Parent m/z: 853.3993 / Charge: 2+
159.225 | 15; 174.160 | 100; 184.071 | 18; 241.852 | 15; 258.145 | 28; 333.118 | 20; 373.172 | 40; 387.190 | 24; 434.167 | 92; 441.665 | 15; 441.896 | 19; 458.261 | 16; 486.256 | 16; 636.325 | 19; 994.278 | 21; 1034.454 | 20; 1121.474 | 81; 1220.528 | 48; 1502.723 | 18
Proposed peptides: {"IDTGVVSGDEVSIHYD": "90%"}
Modifications: none
Calculated monoisotopic mass: 1704.7843 Da
Mass error: -0.1 ppm
Cleavages seen: 5 of 15
Protein: Methylcrotonoyl-CoA carboxylase subunit alpha, mitochondrial (mccc-1, O45430)
Location: 384-399
Species: Caenorhabditis elegans
Precursor neutral mass: 1704.784 Da
Specificity: one end was not made by the enzyme
Annotation:
159.225 | 15 "none"; 174.160 | 100 "none"; 184.071 | 18 "none"; 241.852 | 15 "none"; 258.145 | 28 "internal-TGV"; 333.118 | 20 "none"; 373.172 | 40 "internal-DTGV"; 387.190 | 24 "b4"; 434.167 | 92 "y3"; 441.665 | 15 "none"; 441.896 | 19 "none"; 458.261 | 16 "a5"; 486.256 | 16 "b5"; 636.325 | 19 "none"; 994.278 | 21 "none"; 1034.454 | 20 "y9"; 1121.474 | 81 "y10"; 1220.528 | 48 "y11"; 1502.723 | 18 "none"

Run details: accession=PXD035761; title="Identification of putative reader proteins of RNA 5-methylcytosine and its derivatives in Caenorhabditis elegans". Organism: Caenorhabditis elegans. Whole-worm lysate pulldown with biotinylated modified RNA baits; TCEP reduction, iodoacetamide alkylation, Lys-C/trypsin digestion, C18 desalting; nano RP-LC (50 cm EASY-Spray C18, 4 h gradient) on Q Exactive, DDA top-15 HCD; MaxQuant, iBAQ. The sample: material: whole worm lysate, RNA bait pulldown; time: gravid adult; medium: NGM plates with E. coli HB101. Digestion protease: trypsin. Instrument used: Q Exactive. Peaks come from MaxQuant's processed lists, in which most multiply charged fragments are given as 1+.